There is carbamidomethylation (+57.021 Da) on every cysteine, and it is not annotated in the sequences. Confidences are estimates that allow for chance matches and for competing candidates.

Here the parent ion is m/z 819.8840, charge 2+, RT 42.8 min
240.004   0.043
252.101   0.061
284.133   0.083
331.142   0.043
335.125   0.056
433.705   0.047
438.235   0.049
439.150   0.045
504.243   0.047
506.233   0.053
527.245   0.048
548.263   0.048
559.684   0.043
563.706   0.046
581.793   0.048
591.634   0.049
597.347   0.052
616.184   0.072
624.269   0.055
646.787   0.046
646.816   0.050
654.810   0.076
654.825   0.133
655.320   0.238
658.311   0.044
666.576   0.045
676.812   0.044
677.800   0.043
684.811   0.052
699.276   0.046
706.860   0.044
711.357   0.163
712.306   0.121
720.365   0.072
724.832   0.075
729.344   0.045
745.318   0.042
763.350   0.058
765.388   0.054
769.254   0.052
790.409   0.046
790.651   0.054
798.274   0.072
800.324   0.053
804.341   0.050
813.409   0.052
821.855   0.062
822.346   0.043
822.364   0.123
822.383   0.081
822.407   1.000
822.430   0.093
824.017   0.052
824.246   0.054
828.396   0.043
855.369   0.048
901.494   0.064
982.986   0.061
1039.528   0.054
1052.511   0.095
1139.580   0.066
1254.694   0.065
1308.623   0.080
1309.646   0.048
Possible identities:
1) GCIPDGEEAITIVQH (prob. 0.55)
Precursor neutral mass: 1637.753 Da
Fragment ions:
* 284.133 = y2
* 331.142 = b3
* 597.347 = y5
* 654.825 = y12^2
* 711.357 = y13^2
* 1039.528 = y9
* 1308.623 = y12

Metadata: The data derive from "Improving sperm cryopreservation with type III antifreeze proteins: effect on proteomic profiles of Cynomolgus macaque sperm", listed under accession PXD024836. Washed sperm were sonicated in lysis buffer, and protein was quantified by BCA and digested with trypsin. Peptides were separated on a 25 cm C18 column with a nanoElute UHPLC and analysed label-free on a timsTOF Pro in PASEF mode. Recorded for this sample: organism: Macaca fascicularis; material: sperm. The enzyme used for digestion was trypsin. Instrument = timsTOF Pro.